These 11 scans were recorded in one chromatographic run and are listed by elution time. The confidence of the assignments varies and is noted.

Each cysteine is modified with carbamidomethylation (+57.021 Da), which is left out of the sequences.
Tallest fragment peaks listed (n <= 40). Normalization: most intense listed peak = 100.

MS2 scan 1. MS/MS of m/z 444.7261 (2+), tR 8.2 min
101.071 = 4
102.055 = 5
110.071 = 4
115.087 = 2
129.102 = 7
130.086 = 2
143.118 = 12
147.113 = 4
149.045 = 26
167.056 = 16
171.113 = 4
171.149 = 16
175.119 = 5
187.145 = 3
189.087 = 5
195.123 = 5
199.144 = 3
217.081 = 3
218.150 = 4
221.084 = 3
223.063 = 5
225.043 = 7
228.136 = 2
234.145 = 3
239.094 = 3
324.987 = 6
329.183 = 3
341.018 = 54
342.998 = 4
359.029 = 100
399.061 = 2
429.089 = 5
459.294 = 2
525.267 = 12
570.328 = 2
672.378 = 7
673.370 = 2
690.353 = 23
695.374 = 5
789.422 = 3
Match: DGEQLQAK
Confidence in the match: probable, 90%
Lower-ranked matches: none
Modified residues: none
Calculated mass: 887.4349 Da
Peaks accounted for: 101.07 Q immonium, 102.06 E immonium, 129.10 y1-H2O, 130.09 y1-NH3, 147.11 y1, 218.15 y2, 329.18 y3-NH3, 459.29 y4, 570.33 y5-NH3

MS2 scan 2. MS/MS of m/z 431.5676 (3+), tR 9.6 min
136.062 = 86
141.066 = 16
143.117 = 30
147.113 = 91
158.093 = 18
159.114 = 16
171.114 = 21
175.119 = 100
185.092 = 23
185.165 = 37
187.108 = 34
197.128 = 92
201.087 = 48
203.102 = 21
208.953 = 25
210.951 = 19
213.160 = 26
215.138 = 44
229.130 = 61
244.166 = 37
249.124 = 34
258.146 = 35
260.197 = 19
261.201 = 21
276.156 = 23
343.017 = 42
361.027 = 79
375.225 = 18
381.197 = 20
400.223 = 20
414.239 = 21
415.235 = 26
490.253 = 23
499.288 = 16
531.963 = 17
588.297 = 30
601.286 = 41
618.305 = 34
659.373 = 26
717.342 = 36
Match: KEEAPAAPPAPSK
Confidence in the match: probable, 90%
Lower-ranked matches: none
Modified residues: none
Calculated mass: 1291.6772 Da
Peaks accounted for: 147.11 y1, 185.09 b3-H2O^2, 258.15 b2, 499.29 y5

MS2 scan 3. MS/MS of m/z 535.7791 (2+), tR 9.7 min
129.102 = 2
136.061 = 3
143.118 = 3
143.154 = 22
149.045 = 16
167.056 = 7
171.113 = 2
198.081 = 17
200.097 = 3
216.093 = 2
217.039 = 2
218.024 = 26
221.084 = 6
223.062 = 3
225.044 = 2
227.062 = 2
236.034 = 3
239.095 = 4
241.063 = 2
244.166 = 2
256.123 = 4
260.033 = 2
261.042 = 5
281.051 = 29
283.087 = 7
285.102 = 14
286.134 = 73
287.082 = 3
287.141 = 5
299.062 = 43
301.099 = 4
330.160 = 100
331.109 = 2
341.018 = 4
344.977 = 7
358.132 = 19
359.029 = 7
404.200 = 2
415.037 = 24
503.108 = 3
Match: VAEAINNDPK
Confidence in the match: possible, 60%
Lower-ranked matches: none
Peaks accounted for: 129.10 y1-H2O, 143.12 a2, 171.11 b2, 244.17 y2

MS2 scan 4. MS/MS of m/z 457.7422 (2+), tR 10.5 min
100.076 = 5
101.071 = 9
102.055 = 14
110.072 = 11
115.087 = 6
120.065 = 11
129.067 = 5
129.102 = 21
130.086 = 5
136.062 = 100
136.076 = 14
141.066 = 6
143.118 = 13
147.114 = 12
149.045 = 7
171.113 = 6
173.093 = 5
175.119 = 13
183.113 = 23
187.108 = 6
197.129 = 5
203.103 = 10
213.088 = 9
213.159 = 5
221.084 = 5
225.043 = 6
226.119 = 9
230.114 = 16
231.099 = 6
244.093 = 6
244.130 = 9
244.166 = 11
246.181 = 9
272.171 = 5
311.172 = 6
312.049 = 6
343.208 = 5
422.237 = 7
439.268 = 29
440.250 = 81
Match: ANGLAPM(+15.99)PK
Confidence in the match: probable, 90%
Lower-ranked matches: none
Modified residues: oxidation on M7
Calculated mass: 913.4691 Da
Peaks accounted for: 129.10 y1-H2O, 130.09 y1-NH3, 147.11 y1, 244.17 y2

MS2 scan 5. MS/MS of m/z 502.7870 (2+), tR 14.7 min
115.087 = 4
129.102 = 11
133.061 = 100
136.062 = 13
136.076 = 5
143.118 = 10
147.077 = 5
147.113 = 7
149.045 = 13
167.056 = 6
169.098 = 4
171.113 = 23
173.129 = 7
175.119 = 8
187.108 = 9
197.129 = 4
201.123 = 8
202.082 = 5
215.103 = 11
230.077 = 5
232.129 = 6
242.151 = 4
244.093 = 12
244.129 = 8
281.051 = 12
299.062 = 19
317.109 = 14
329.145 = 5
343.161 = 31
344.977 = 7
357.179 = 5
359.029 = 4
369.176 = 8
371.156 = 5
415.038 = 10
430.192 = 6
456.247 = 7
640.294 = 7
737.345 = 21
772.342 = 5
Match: LSSAVTEVAK
Confidence in the match: possible, 60%
Lower-ranked matches: none
Peaks accounted for: 129.10 y1-H2O, 147.11 y1, 173.13 a2, 201.12 b2

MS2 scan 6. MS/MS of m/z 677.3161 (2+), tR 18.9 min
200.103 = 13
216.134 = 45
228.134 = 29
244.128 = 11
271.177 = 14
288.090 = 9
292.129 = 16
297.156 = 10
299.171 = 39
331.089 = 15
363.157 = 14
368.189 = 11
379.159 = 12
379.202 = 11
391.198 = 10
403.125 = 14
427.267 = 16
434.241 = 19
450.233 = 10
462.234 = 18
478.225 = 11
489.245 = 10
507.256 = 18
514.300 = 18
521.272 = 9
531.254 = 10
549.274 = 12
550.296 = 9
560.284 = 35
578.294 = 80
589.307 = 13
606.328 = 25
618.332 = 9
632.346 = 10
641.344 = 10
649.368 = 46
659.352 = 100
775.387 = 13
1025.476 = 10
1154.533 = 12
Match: AQESYWAGNATR
Confidence in the match: probable, 90%
Lower-ranked matches: none
Modified residues: none
Calculated mass: 1352.6109 Da
Peaks accounted for: 200.10 b2, 589.31 y6, 775.39 y7, 1025.48 y9, 1154.53 y10

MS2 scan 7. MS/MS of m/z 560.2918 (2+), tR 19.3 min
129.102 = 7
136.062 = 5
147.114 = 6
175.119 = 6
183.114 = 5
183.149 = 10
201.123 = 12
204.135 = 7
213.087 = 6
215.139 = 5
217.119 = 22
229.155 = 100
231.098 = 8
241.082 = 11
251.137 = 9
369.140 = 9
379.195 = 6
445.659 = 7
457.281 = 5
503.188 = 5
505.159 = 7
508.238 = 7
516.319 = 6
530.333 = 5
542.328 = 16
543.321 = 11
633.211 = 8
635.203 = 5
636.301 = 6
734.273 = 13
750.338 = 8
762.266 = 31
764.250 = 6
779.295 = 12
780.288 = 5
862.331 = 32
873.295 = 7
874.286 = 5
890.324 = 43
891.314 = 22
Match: EVDM(+15.99)VVNIGK
Confidence in the match: probable, 90%
Lower-ranked matches: none
Modified residues: oxidation on M4
Calculated mass: 1118.5642 Da
Peaks accounted for: 129.10 y1-H2O, 147.11 y1, 201.12 a2, 204.14 y2, 530.33 y5

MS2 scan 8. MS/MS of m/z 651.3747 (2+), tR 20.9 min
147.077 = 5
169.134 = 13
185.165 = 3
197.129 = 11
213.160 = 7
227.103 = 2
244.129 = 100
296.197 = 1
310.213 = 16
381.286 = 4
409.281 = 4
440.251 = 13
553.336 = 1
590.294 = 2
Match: IASIQTVGGSGALK
Confidence in the match: possible, 60%
Lower-ranked matches: none
Peaks accounted for: nothing assigned

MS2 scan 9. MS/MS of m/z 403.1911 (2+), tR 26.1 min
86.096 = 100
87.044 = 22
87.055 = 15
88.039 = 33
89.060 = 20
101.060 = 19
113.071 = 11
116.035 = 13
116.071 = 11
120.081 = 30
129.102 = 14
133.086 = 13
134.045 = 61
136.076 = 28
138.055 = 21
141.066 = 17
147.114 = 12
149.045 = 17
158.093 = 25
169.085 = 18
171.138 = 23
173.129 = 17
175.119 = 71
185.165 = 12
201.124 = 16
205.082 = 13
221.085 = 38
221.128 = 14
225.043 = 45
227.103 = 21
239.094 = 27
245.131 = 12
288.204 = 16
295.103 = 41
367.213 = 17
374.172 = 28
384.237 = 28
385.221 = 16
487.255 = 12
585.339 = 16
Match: FPELNAD
Confidence in the match: confident, 98%
Lower-ranked matches: none
Modified residues: none
Calculated mass: 804.3654 Da
Peaks accounted for: 86.10 L/I immonium, 87.06 N immonium, 88.04 D immonium, 116.04 y1-H2O, 120.08 F immonium, 134.05 y1, 205.08 y2, 245.13 b2, 374.17 b3, 487.26 b4

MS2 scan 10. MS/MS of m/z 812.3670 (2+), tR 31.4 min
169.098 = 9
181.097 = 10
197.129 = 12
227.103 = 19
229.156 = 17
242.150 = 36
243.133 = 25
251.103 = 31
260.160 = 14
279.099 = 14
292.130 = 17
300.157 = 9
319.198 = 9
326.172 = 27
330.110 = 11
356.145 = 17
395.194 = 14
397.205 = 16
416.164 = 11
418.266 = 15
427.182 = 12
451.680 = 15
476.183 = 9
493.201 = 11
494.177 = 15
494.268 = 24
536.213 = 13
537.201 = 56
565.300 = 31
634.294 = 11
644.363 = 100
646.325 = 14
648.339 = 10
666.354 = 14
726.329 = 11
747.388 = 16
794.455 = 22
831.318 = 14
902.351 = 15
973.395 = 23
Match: QAM(+15.99)EPEEAAIDYQI
Confidence in the match: probable, 90%
Lower-ranked matches: none
Modified residues: oxidation on M3
Calculated mass: 1622.7134 Da
Peaks accounted for: 242.15 y2-H2O, 243.13 y2-NH3, 260.16 y2, 330.11 b3-NH3, 476.18 b4, 831.32 b7, 902.35 b8, 973.40 b9

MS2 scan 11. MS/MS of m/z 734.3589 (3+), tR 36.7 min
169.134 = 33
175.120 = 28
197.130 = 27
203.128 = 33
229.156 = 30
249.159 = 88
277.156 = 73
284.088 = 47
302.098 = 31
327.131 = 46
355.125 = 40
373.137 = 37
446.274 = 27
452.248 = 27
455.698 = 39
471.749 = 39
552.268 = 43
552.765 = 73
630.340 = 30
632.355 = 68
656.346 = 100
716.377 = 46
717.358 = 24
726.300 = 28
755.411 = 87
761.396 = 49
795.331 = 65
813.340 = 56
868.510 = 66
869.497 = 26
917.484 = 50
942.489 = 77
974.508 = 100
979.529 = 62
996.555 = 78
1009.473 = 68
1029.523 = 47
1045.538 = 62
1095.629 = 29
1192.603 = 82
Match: SEHDTGVSPVFAGGVEWAVTR
Confidence in the match: confident, 99%
Lower-ranked matches: none
Modified residues: none
Calculated mass: 2200.0549 Da
Peaks accounted for: 175.12 y1, 446.27 y4, 455.70 b9^2, 632.36 y5, 726.30 b7, 761.40 y6, 795.33 b8-H2O, 813.34 b8, 917.48 y8, 974.51 y9, 1009.47 b10, 1045.54 y10, 1192.60 y11

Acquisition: The proteins underwent trypsin digestion. Fragmentation: HCD; instrument: Orbitrap Exploris 240.